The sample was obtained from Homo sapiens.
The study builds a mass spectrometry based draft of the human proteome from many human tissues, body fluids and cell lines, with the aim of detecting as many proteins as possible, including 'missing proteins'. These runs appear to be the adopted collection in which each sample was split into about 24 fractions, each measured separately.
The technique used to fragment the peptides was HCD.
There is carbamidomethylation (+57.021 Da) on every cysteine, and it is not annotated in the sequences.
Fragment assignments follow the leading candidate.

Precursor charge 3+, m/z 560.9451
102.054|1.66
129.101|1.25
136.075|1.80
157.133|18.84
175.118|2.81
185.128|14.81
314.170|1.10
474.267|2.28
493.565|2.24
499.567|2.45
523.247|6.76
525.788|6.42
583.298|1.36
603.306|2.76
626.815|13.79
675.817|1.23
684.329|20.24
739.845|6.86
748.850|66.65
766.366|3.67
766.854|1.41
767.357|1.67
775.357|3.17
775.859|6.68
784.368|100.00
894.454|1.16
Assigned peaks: 175.118 is y1 | 474.267 is y4 | 603.306 is y5 | 766.366 is y6 | 525.788 is y8(2+) | 583.298 is y9(2+) | 626.815 is y10(2+) | 684.329 is y11(2+) | 748.850 is y12(2+) | 499.567 is y12(3+) | 784.368 is y13(2+) | 523.247 is y13(3+) | 185.128 is b2 | 314.170 is b3 | 675.817 is y11-NH3(2+) | 739.845 is y12-H2O(2+) | 775.357 is y13-H2O(2+) | 775.859 is y13-NH3(2+) | 157.133 is a2 | 102.054 is immonium E | 136.075 is immonium Y
Leading candidate: IAEDSDRKYEEVAR (prob. 99%)
Mods: none
Molecular formula: C70H113N21O27
Calculated monoisotopic mass: 1679.8115 Da
Mass error: +1.2 ppm
Residues the ladder does not order: R7-K8, E11-A13